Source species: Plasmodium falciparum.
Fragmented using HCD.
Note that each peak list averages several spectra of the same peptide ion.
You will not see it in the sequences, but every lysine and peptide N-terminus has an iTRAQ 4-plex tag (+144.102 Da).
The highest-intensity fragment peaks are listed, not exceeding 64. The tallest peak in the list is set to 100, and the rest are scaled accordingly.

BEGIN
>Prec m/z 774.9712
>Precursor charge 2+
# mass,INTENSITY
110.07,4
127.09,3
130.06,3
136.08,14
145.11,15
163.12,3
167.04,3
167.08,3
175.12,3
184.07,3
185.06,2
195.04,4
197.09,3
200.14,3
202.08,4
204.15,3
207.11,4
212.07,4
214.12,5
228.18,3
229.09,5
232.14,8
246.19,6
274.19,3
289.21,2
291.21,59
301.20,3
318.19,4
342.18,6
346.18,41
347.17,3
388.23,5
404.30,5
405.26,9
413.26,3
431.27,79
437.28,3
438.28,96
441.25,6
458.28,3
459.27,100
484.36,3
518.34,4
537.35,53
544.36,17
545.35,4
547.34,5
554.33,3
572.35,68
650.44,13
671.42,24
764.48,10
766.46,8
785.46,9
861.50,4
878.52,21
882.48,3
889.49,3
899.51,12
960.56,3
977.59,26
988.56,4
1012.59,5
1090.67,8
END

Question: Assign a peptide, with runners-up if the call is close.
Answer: SNLIVNNIVFK
Est. probability: 0.99
Also possible: none close

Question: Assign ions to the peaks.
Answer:
145.11	intact tag
204.15	a1
214.12	internal VN
229.09	internal NN
232.14	b1
274.19	y1-NH3
291.21	y1
318.19	a2
342.18	internal NNI
346.18	b2
431.27	a3
438.28	y2
441.25	internal IVNN
459.27	b3
537.35	y3
544.36	a4
545.35	a4 iso1
572.35	b4
650.44	y4
671.42	b5
764.48	y5
766.46	parent-NH3^2+
785.46	b6
861.50	y6-NH3
878.52	y6
882.48	b7-NH3
899.51	b7
960.56	y7-NH3
977.59	y7
1012.59	b8
1090.67	y8

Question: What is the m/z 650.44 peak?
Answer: The peak at m/z 650.44 belongs to y4, i.e. the last 4 residues (IVFK), charge 1+.

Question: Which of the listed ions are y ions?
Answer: y1, y2, y3, y4, y5, y6, y7 and y8.

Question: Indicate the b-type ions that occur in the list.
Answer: b1, b2, b3, b4, b5, b6, b7 and b8.